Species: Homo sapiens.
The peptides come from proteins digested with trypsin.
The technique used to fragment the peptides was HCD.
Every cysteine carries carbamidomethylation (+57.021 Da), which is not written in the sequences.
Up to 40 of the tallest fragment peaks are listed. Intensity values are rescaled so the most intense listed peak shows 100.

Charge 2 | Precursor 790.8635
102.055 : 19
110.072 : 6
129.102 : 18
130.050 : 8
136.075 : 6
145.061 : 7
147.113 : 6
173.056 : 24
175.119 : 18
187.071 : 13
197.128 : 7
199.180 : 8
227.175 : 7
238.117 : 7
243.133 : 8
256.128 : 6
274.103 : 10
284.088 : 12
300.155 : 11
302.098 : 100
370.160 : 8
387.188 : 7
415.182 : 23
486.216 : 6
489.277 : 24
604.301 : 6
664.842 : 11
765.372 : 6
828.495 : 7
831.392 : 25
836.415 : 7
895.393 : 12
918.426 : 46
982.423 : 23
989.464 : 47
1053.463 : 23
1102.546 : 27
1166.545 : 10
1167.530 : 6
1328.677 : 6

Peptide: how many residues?
The peptide is 15 residues long.

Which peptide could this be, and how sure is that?
DGEILASGSM(+15.99)DNTVR
Chance of being right: 99%

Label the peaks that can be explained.
102.06 -> immonium E | 145.06 -> a2 | 173.06 -> b2 | 175.12 -> y1 | 187.07 -> internal GE | 199.18 -> internal IL-CO | 227.18 -> internal IL | 243.13 -> internal EI | 274.10 -> a3 | 284.09 -> b3-H2O | 300.16 -> internal GEI | 302.10 -> b3 | 387.19 -> a4 | 415.18 -> b4 | 489.28 -> y4 | 604.30 -> y5 | 831.39 -> y8-CH4SO | 895.39 -> y8 | 918.43 -> y9-CH4SO | 982.42 -> y9 | 989.46 -> y10-CH4SO | 1053.46 -> y10 | 1102.55 -> y11-CH4SO | 1166.55 -> y11

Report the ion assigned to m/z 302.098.
The ion at m/z 302.098 is b3, corresponding to the first 3 residues (DGE), charge 1+.

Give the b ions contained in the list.
b2, b3 and b4.

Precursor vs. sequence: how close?
theoretical_mz=790.8647; error=-1.5 ppm.

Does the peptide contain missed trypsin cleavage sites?
There are none.